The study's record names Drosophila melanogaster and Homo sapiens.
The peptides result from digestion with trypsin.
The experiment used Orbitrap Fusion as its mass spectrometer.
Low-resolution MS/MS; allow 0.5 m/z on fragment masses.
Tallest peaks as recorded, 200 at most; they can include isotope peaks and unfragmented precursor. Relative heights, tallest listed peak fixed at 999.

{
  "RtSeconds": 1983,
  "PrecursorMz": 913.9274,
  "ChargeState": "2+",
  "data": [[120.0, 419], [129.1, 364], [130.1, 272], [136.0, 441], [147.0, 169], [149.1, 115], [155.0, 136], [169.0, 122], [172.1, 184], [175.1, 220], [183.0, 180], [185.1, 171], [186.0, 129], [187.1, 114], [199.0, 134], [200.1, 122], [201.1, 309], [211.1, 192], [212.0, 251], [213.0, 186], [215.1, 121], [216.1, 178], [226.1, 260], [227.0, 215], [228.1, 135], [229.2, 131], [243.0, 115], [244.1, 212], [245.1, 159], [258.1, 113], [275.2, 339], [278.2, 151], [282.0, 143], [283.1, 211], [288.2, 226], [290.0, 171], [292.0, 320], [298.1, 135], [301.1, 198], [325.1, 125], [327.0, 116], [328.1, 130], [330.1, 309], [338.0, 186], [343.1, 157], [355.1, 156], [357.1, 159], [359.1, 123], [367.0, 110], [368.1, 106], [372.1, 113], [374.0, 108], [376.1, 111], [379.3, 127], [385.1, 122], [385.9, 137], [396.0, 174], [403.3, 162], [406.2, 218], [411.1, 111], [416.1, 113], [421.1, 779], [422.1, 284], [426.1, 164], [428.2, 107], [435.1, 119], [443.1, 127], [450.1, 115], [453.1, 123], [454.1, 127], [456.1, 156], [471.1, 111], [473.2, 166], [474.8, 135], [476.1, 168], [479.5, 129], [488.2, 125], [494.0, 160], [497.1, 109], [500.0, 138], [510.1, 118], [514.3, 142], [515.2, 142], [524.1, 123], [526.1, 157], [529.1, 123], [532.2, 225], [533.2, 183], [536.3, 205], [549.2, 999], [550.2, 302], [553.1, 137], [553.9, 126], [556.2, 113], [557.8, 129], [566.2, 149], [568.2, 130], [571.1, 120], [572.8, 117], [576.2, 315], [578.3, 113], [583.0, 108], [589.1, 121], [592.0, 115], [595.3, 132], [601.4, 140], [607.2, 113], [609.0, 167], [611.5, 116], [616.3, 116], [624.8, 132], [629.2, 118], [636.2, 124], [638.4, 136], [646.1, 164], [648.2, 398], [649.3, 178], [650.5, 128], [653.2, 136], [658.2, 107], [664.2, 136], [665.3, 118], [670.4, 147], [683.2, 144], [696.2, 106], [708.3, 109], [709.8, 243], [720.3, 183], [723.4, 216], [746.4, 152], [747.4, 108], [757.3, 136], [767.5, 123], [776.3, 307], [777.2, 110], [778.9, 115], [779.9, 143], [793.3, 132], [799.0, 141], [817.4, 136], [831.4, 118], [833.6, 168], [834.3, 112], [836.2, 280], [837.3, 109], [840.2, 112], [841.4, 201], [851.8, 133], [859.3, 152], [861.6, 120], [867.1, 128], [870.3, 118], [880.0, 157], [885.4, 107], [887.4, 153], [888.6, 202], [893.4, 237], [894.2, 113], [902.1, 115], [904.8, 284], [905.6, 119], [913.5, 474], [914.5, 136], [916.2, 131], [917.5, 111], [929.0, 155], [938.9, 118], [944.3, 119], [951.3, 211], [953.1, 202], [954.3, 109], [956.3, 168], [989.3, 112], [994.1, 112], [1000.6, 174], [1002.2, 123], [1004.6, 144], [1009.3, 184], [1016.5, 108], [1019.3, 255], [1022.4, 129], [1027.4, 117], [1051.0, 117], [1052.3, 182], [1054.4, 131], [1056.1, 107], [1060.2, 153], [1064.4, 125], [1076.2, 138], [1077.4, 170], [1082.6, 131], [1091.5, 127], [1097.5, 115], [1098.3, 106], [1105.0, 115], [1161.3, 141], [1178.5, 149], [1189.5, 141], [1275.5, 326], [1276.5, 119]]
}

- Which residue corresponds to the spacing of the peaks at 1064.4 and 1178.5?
  Gap: 114.1 | Match: asparagine (N) | Residue mass: 114.0

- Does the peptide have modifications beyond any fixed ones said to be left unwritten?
  Yes. Modification entry: carbamidomethylation on C2.

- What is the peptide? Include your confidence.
  MC[+57.0215]EMPNLDIFGISTAK
P(correct): 99%

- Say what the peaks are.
  imm F = 120.0; y1 = 147.0; b2 = 292.0; y4 = 406.2; b3 = 421.1; b3 isotope = 422.1; a4 = 524.1; y6 = 576.2; p-H2O++ = 904.8; y9 = 951.3; y10 = 1064.4; y11 = 1178.5; y12 = 1275.5; y12 isotope = 1276.5

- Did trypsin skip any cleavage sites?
  No site was missed.

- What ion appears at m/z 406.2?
  The signal at m/z 406.2 corresponds to y4, namely the last 4 residues (STAK), charge 1+.

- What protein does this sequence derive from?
  SAGA-associated factor 11 homolog (Sgf11, Q9VVR6, Drosophila melanogaster), residues 86 to 101.

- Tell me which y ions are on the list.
  y1, y4, y6, y9, y10, y11 and y12.